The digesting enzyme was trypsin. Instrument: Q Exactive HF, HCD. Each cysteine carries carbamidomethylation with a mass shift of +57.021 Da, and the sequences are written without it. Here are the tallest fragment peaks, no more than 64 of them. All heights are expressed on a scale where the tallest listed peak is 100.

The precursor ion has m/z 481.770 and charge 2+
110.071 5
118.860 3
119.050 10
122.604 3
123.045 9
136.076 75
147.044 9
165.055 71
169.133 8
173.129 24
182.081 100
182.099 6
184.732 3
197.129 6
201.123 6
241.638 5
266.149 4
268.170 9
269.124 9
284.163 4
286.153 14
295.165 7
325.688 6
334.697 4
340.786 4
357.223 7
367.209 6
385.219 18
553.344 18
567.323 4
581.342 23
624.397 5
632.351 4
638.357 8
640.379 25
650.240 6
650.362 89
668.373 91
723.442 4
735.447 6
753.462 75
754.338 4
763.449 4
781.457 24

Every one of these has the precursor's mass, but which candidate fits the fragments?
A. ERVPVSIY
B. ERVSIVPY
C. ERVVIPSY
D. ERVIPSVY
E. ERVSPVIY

A, i.e. ERVPVSIY. Counting the matched b and y ions gives 8 for A, 4 for B, 4 for C, 4 for D and 6 for E.

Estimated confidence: 99%
Identified fragments: 136.076 imm Y, 169.133 internal-VP-CO, 173.129 internal-SI-CO, 182.081 y1, 197.129 internal-VP, 201.123 internal-SI, 241.638 b4++, 266.149 internal-PVS-H2O, 269.124 b2-NH3, 284.163 internal-PVS, 286.153 b2, 295.165 y2, 325.688 b6-H2O++, 357.223 a3, 367.209 b3-H2O, 385.219 b3, 553.344 a5, 581.342 b5, 640.379 a6, 650.362 b6-H2O, 668.373 b6, 753.462 a7, 763.449 b7-H2O, 781.457 b7